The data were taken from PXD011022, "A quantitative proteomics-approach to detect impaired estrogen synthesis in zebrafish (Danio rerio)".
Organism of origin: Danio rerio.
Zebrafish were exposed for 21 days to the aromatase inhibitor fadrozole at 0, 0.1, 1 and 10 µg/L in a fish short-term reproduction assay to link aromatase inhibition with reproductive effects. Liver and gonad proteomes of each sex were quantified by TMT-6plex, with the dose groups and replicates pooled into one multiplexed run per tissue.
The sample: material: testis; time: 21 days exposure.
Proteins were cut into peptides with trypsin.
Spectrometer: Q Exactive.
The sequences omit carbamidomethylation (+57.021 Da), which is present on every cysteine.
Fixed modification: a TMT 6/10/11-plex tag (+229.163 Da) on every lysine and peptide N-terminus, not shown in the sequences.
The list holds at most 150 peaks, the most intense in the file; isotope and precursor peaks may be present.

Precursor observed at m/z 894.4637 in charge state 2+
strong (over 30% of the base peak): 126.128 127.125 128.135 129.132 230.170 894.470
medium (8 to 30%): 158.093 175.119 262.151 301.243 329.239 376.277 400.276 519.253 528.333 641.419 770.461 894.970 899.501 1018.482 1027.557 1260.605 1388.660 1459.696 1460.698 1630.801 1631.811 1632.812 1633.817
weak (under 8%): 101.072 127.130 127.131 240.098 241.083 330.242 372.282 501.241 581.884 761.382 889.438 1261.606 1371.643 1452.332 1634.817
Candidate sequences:
#1 VAQLEEQLEQESR: 99%
Chemical formula: C72[13C]4H127N20[15N]O28
Intensity explained: 87%
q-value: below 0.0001
Protein match: Myosin-11a isoform X1 (myh11a, A0A8M9QFE6)
Observed mass: 1786.913 Da
Order taken from the database: L8-E9, Q10-E11
Annotated peaks:
ion	m/z
y1+ +R	175.119
y2+ +S	262.151
y4+ +QE	519.253
y6+ +LE	761.382
y7+ +Q	889.438
y8+ +E	1018.482
y10+ +LE	1260.605
y11+ +Q	1388.660
y12+ +A	1459.696
b1+ +V	329.239
b2+ +A	400.276
b3+ +Q	528.333
b4+ +L	641.419
b5+ +E	770.461
b6+ +E	899.501
b7+ +Q	1027.557
y1-NH3+	158.093
y4-H2O+	501.241
y11-NH3+	1371.643
a1+	301.243
a2+	372.282
p++	894.470
immonium Q	101.072
whole tag	230.170
tag reporter	126.128
tag reporter	127.125
tag reporter	127.130
tag reporter	127.131
tag reporter	128.135
tag reporter	129.132
b1+ M+1	330.242
p++ M+1	894.970
y10+ M+1	1261.606
y12+ M+1	1460.698